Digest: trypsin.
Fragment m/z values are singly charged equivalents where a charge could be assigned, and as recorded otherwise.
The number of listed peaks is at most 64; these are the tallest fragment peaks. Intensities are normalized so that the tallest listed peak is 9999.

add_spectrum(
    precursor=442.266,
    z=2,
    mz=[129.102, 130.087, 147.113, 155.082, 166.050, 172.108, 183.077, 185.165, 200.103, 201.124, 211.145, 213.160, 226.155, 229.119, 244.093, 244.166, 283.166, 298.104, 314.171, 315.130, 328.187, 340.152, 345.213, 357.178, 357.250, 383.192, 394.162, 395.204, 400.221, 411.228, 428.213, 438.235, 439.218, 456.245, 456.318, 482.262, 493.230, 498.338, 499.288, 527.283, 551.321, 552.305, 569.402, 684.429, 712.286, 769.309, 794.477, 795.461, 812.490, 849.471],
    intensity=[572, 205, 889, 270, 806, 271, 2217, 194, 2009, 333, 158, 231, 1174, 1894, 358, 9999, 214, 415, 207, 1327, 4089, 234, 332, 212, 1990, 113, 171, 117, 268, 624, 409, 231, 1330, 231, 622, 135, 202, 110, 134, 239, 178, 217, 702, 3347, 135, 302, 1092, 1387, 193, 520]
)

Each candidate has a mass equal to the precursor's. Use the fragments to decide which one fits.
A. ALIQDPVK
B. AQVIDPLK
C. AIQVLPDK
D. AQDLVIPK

D, namely AQDLVIPK. Compare the matched b and y ions: 2 for A, 6 for B, 2 for C and 11 for D.

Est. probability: 99%
Peak annotations:
y1-H2O: 129.102
y1-NH3: 130.087
y1: 147.113
a2: 172.108
b2-NH3: 183.077
int LV-CO: 185.165
b2: 200.103
int DL-CO: 201.124
int IP: 211.145
int LV: 213.160
y2-H2O: 226.155
int DL: 229.119
int QD: 244.093
y2: 244.166
b3-NH3: 298.104
b3: 315.130
int DLV: 328.187
int QDL: 357.178
y3: 357.250
a4: 400.221
b4: 428.213
int QDLV: 456.245
y4: 456.318
a5: 499.288
b5: 527.283
y5: 569.402
y6: 684.429
y7-H2O: 794.477
y7-NH3: 795.461
y7: 812.490